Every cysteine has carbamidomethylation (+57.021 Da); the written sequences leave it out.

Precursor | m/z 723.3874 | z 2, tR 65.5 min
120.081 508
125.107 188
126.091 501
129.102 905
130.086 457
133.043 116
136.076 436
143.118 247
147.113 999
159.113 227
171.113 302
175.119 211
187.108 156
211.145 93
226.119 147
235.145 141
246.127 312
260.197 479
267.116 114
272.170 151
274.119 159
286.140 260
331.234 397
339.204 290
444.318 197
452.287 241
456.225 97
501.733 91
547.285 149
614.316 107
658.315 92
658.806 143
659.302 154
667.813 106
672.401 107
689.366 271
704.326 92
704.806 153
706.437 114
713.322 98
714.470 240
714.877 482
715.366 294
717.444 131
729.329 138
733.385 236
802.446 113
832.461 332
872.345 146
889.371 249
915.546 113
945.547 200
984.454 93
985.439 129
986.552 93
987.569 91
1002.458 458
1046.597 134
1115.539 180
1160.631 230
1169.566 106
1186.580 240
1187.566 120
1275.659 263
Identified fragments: y(1) = 147.113 | y(2) = 260.197 | y(3) = 331.234 | y(4) = 444.318 | y(7) = 832.461 | y(8) = 945.547 | y(9) = 1046.597 | y(10) = 1160.631 | y(11) = 1275.659 | b(1) = 171.113 | b(2) = 286.140 | b(5) = 614.316 | b(7) = 889.371 | b(8) = 1002.458 | b(8) 2+ = 501.733 | b(9) = 1115.539 | b(10) = 1186.580 | y(1)-H2O = 129.102 | y(1)-NH3 = 130.086 | b(7)-NH3 = 872.345 | b(8)-H2O = 984.454 | b(8)-NH3 = 985.439 | a(1) = 143.118 | p-NH3 2+ = 714.877 | immonium C(cam) = 133.043
Interpretation: [+42.0106]-KDNTIDCIIAIK (0.90)
Calculated monoisotopic mass: 1444.7596 Da | Error: +0.5 ppm | Share of listed intensity explained: 52% | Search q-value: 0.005 | Order not shown by the fragments: D6-C7

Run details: Derived from Dicentrarchus labrax. Cleaved with trypsin. Mass spectrometer used: Orbitrap Exploris 480.